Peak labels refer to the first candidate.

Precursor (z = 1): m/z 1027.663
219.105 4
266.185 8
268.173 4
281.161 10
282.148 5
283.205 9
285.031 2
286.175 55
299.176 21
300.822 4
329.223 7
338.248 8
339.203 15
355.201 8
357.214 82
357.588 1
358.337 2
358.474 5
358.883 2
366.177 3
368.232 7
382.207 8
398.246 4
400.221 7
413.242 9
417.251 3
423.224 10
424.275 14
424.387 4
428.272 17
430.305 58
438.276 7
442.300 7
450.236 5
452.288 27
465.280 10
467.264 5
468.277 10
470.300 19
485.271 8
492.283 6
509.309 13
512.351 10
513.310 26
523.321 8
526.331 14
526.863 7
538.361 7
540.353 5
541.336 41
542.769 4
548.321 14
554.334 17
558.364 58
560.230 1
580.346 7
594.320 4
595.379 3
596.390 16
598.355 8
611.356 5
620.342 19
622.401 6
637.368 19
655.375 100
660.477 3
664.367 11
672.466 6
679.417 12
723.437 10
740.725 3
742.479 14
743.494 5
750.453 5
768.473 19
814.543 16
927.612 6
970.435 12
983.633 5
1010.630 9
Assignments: y4 at 430.31, y5 at 558.36, y7 at 742.48, b3 at 286.18, b4 at 357.21, b5 at 470.30, b6 at 598.36, b7 at 655.38, b8 at 768.47, y5-17 at 541.34, b5-18 at 452.29, b6-18 at 580.35, b7-18 at 637.37, b8-18 at 750.45, a4 at 329.22, a5 at 442.30, p-17 at 1010.63, int(IQG) at 299.18, y7 13C at 743.49
Hits: {"TLAAIQGLLK": "99%"}
PTMs: none; Calculated mass: 1026.6437 Da; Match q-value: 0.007; Protein: Spectrin alpha chain, non-erythrocytic 1 (SPTAN1, Q13813); Measured neutral mass: 1026.656 Da

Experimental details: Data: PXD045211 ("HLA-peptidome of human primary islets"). The sample originates from Homo sapiens. The sample: material: pancreatic islets; clinical group: non-diabetic donor; treatment: none (untreated); extract: HLA class I-bound peptides (W6/32 immunoprecipitation). The analysis was done without digesting the sample with a protease. Run on timsTOF SCP.